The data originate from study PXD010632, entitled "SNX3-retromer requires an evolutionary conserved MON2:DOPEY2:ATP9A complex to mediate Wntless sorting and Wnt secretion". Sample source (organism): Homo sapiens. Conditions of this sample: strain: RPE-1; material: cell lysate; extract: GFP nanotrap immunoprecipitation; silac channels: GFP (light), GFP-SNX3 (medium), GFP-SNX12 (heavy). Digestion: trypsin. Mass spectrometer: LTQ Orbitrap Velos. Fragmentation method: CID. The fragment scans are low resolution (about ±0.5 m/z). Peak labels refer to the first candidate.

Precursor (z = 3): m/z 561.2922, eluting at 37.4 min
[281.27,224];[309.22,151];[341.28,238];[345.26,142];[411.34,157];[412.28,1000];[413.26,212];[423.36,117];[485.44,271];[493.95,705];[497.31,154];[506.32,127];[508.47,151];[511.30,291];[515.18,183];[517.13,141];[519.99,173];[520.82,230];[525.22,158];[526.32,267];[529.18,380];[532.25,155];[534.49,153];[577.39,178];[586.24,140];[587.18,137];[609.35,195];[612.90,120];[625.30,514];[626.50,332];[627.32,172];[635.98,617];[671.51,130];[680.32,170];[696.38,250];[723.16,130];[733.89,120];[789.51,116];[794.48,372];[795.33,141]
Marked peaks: y3 341.28, y4 412.28, y5 511.30, y6 625.30, y9²⁺ 493.95, y14²⁺ 723.16, b7 696.38, b10²⁺ 529.18, b11²⁺ 586.24, b12²⁺ 635.98, b13²⁺ 671.51, y4 isotope 413.26
Top hit: TK(+8.01)SQGGEPTYNVAVGR(+10.01)
Est. probability: 90%
Lower-ranked matches: none close
Calculated monoisotopic mass: 1680.8550 Da
Precursor error: -0.1 ppm
Protein match: Profilin-2 (PFN2, P35080)
Residues: 90-105
Observed mass: 1680.855 Da
Order not fixed by the main ion series: T1-K2, S3-E7, P8-Y10, V14-R16